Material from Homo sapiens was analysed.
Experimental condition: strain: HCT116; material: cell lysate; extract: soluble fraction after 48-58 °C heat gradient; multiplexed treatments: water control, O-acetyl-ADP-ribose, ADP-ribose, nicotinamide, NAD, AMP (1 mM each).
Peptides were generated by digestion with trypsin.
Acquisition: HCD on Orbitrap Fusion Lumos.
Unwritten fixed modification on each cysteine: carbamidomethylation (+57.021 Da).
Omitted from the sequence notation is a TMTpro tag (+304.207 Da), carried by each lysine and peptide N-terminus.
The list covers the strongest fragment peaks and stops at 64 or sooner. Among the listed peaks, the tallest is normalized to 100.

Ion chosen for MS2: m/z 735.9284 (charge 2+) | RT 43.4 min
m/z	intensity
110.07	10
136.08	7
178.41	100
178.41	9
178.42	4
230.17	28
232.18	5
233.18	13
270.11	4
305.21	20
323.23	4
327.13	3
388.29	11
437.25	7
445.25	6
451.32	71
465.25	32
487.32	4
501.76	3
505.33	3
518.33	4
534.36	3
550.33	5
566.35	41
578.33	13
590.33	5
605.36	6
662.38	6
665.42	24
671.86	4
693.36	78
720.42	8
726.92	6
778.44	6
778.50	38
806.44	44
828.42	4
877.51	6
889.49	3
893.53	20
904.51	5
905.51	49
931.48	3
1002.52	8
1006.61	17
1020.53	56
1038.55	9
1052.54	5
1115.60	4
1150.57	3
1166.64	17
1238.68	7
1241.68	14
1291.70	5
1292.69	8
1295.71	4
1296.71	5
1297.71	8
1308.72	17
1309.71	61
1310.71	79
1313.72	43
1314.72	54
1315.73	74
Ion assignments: 451.32 y1 +K | 566.35 y2 +D | 665.42 y3 +V | 778.50 y4 +L | 893.53 y5 +D | 1006.61 y6 +L | 465.25 b1 +C | 578.33 b2 +L | 693.36 b3 +D | 806.44 b4 +L | 905.51 b5 +V | 1020.53 b6 +D | 1002.52 b6-H2O | 437.25 a1 | 550.33 a2 | 778.44 a4 | 877.51 a5 | 726.92 p-H2O 2+ | 305.21 cleaved tag
Proposed peptides:
  CLDLVDK (confidence 99%)
Modified residues: only the fixed ones; Calculated monoisotopic mass: 1469.8409 Da; Precursor error: +0.9 ppm; Cleavages seen: 6 of 6; From protein: Neurogenic locus notch homolog protein 3 (NOTCH3, Q9UM47); Residues: 597-603; Precursor neutral mass: 1469.842 Da; Residues the ladder does not order: none